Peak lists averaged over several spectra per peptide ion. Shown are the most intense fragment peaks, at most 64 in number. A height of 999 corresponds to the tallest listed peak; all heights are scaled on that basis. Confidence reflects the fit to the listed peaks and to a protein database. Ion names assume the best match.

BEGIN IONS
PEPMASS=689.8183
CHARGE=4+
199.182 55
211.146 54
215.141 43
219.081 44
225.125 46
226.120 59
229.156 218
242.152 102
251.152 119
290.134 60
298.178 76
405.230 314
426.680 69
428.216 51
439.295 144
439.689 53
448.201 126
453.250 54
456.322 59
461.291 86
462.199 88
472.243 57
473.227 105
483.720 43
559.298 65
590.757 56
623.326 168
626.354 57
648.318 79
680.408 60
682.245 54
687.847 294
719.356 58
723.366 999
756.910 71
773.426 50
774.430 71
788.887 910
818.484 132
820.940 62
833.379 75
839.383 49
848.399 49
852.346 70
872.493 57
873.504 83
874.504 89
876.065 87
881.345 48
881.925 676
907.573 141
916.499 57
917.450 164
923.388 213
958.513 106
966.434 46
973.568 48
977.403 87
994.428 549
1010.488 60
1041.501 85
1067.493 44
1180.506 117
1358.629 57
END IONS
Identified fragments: 405.230 y3, 648.318 y6, 719.356 y7, 848.399 y8, 559.298 y10 2+, 623.326 y11 2+, 687.847 y12 2+, 723.366 y13 2+, 788.887 y14 2+, 881.925 y15 2+, 917.450 y16 2+, 1067.493 y19 2+, 242.152 b2, 852.346 b7, 426.680 b7 2+, 923.388 b8, 462.199 b8 2+, 994.428 b9, 1180.506 b10, 590.757 b10 2+, 225.125 b2-NH3, 977.403 b9-NH3, 966.434 a9
Assignment: LQEDHDNAAWMAEQLREAGADVMR 99%
Mods: none | Explained intensity: 63% | Cleavages seen: 14 of 23 | From protein: Low specificity L-threonine aldolase (ltaE, P75823) | Order not fixed by the main ion series: L1-Q2, E3-H5, D6-N7, L15-R16, G19-D21, V22-R24

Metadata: The origin of the sample is Escherichia coli. Fragmentation by HCD.